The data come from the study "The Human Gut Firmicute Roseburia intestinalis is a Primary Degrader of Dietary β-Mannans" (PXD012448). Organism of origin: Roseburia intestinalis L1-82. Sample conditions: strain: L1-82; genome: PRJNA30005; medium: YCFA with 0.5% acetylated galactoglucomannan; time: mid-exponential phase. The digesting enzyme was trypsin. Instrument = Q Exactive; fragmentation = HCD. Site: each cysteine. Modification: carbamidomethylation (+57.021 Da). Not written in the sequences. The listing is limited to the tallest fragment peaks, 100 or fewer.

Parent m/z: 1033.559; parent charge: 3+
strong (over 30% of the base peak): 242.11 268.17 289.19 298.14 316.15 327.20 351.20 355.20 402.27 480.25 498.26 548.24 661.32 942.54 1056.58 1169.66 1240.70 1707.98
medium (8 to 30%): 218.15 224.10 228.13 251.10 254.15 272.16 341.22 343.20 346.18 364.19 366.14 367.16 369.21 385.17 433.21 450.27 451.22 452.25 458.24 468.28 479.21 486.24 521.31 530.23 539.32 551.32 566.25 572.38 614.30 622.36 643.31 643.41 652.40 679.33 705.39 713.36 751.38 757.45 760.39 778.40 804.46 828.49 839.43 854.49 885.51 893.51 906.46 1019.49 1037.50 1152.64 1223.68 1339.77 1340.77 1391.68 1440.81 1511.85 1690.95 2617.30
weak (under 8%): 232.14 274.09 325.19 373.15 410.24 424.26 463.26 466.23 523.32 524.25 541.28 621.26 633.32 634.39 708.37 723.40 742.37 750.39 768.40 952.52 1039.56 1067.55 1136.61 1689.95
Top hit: DSLYSIVQMPSGIPVATVAINGGANAGLLAAK
Confidence: near certain, 99%
Calculated mass: 3097.6482 Da; Bond coverage: 23 of 31; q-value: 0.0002; From protein: N5-carboxyaminoimidazole ribonucleotide mutase (purE, C7G6K0); Position in protein: 96-127; Protein's organism: Roseburia intestinalis; Observed mass: 3097.655 Da; Residues the ladder does not order: D1-L3, P10-I13, P14-V15, G27-L28, A31-K32
Annotated peaks:
y2 +AK: 218.15
y3 +A: 289.19
y4 +L: 402.27
y6 +GL: 572.38
y7 +A: 643.41
y8 +N: 757.45
y9 +A: 828.49
y10 +G: 885.51
y11 +G: 942.54
y12 +N: 1056.58
y13 +I: 1169.66
y14 +A: 1240.70
y15 +V: 1339.77
y16 +T: 1440.81
y17 +A: 1511.85
y19 +PV: 1707.98
y19++: 854.49
b3 +DSL: 316.15
b4 +Y: 479.21
b5 +S: 566.25
b6 +I: 679.33
b7 +V: 778.40
b8 +Q: 906.46
b9 +M: 1037.50
b13: 1391.68
y3-NH3: 272.16
y11-NH3++: 463.26
y12-NH3: 1039.56
y13-NH3: 1152.64
y14-NH3: 1223.68
y19-H2O: 1689.95
y19-NH3: 1690.95
b3-H2O: 298.14
b5-H2O: 548.24
b6-H2O: 661.32
b7-H2O: 760.39
b9-H2O: 1019.49
a4: 451.22
internal-PSG-H2O: 224.10
internal-VQ: 228.13
internal-PSG: 242.11
internal-YS: 251.10
internal-GIP: 268.17
internal-IVQ: 341.22
internal-ATVA: 343.20
internal-SLY-H2O: 346.18
internal-PSGI: 355.20
internal-SLY: 364.19
internal-PVAT: 369.21
internal-MPSG: 373.15
internal-PSGIP: 452.25
internal-PVATV: 468.28
internal-PVATVA: 539.32
internal-PSGIPV: 551.32
y15 M+1: 1340.77